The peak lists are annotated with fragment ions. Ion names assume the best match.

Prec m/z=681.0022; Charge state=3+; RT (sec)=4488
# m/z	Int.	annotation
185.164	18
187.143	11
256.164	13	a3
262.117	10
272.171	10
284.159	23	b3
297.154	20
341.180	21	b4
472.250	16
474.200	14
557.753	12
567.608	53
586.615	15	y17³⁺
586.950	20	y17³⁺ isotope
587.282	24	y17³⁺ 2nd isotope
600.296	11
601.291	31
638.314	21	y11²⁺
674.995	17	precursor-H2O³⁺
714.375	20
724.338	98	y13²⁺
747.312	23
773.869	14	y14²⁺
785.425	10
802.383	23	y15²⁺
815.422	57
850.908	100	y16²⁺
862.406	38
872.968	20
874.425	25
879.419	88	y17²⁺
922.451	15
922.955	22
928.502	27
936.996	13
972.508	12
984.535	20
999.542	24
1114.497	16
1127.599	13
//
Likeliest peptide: [Acetyl]-AGLGPGVGDSEGGPRPLFC[Carbamidomethyl]R [0.90]
Modifications: acetylation on the N-terminus and carbamidomethylation on C19; Precursor mass error: +0.0 ppm; Protein: Protein kinase C gamma type (PRKCG, P05129); Residues: 2-21; Measured neutral mass: 2039.985 Da; Order taken from the database: A1-L3, G8-D9, S10-R20

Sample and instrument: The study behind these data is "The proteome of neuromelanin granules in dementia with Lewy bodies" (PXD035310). Sampled organism(s): Homo sapiens. Proteolysis was carried out with trypsin. Instrument: Orbitrap Fusion Lumos (fragmentation by HCD).